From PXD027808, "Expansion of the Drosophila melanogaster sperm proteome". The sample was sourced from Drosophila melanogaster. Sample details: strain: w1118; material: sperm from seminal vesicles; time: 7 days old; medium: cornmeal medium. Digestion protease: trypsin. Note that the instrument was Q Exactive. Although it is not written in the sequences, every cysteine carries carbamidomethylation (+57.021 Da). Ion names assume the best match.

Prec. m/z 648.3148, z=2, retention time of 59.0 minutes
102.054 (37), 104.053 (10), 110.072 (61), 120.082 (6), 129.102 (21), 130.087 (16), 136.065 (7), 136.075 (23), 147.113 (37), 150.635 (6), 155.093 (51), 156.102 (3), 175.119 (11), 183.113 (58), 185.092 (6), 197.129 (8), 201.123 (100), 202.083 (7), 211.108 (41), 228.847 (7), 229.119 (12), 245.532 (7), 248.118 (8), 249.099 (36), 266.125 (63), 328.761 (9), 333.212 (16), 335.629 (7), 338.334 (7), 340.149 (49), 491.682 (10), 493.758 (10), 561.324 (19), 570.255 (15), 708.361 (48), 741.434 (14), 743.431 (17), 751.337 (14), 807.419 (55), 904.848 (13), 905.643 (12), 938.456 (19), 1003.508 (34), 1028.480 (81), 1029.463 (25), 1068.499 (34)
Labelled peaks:
y1 +K	147.113
y3 +SV	333.212
y5 +LD	561.324
y6 +M(ox)	708.361
y7 +V	807.419
y8 +M	938.456
b2 +EV	229.119
y1-H2O	129.102
y1-NH3	130.087
y7-CH4SO	743.431
y9-CH4SO	1003.508
b2-H2O	211.108
b3-H2O	340.149
b5-H2O	570.255
a1	102.054
a2	201.123
Imm-M	104.053
Best candidate: EVEMVM(ox)LDSVK
ID confidence: very strong
PTMs: oxidation on M6; Elemental formula: C54H94N12O20S2; Calculated mass: 1294.6149 Da; Error: +0.1 ppm; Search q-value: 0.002; Source protein: Dynein, axonemal, heavy chain 3, isoform D (Dnah3, Q9VZ77); Protein's organism: Drosophila melanogaster; Order not shown by the fragments: E1-V2, L7-D8, S9-V10